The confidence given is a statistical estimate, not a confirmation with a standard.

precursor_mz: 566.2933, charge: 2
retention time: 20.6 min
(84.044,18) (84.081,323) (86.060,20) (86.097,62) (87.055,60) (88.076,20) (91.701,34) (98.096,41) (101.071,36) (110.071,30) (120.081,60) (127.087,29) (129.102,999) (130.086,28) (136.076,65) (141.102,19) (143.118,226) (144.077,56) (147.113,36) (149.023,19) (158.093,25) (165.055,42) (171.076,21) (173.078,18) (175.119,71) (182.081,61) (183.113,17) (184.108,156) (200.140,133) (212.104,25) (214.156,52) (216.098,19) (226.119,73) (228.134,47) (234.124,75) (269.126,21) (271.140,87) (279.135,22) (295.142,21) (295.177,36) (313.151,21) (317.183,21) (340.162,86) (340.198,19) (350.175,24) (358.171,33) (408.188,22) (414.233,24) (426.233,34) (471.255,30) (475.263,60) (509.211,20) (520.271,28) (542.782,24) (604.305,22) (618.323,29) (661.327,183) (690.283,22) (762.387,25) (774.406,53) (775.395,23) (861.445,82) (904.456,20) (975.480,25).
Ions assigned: 175.119 -> y(1), 475.263 -> y(4), 604.305 -> y(5), 661.327 -> y(6), 774.406 -> y(7), 861.445 -> y(8), 975.480 -> y(9), 271.140 -> b(2), 358.171 -> b(3), 471.255 -> b(4), 158.093 -> y(1)-NH3, 340.162 -> b(3)-H2O, 129.102 -> a(1), 84.044 -> imm(E-H2O), 86.097 -> imm(L/I), 87.055 -> imm(N), 101.071 -> imm(Q)
Assignment: [Carbamidomethyl]-VNSLGETAQR [fairly confident, 90%]
Mods: carbamidomethylation on the N-terminus; Formula: C45H78N16O18; Mass error: +3.6 ppm; Cleavages seen: 7 of 9; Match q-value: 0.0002; Neutral mass: 1130.572 Da; Stretches of unproven order: T7-Q9

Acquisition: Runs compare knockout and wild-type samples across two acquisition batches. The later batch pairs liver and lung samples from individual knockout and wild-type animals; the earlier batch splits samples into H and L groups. Proteolysis was carried out with trypsin. Fragmentation technique: HCD.